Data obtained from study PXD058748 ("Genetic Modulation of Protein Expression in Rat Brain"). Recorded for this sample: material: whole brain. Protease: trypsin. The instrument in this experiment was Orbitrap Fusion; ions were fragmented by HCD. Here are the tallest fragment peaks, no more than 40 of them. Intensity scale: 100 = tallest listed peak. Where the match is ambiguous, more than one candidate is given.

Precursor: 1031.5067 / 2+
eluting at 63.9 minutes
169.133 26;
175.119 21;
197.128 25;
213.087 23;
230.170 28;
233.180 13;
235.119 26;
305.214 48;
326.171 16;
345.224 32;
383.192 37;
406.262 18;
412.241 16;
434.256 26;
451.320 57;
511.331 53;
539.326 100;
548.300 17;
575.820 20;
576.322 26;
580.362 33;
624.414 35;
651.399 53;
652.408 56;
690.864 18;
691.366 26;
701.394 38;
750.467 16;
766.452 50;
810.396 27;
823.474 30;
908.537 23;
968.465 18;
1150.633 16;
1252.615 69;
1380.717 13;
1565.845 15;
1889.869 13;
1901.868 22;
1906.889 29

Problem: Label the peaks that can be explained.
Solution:
ion	m/z
y1	175.119
y3	345.224
y6	701.394
y11	1252.615
b1	434.256
b2	548.300
b4	810.396
b6	968.465
a1	406.262
whole tag	305.214

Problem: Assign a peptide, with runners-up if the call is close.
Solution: (+304.21)-ENFDSAYTELNEIGR
Estimated confidence: 99%

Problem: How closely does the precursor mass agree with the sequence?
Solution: That is an error of +0.6 ppm, since the calculated m/z is 1031.5061.

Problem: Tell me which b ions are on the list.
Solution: b1, b2, b4 and b6.

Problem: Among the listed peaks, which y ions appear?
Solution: y1, y3, y6 and y11.

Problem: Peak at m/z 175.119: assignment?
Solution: Ion y1 is the peak at m/z 175.119: the last residue (R), charge 1+.